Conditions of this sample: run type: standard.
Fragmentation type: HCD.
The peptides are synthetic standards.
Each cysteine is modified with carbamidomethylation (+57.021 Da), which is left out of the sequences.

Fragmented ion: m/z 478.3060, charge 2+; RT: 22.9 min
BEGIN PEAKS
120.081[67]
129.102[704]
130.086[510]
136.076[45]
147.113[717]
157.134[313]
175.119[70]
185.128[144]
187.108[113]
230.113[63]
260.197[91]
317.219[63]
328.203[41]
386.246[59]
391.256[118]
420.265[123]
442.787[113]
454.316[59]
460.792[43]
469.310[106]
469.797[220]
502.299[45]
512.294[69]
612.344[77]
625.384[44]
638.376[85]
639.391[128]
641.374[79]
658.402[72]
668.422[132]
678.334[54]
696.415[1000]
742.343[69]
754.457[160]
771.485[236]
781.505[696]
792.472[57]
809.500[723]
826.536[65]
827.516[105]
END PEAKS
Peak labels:
129.102 → y1-H2O
130.086 → y1-NH3
147.113 → y1
157.134 → a2
185.128 → b2
260.197 → y2
317.219 → y3
386.246 → y7 2+
442.787 → y8 2+
454.316 → b4
469.797 → p-NH3 2+
502.299 → y5
639.391 → b6
641.374 → y6-NH3
658.402 → y6
668.422 → a7
696.415 → b7
754.457 → y7-NH3
771.485 → y7
781.505 → a8
792.472 → b8-NH3
809.500 → b8
Best hit: ALIRANGLK
Match confidence: very strong
Also possible: none
Molecular formula: C42H78N14O11
Share of listed intensity explained: 82%
Backbone bonds with an ion: 7 of 8
Observed mass: 954.597 Da
Order not shown by the fragments: A5-N6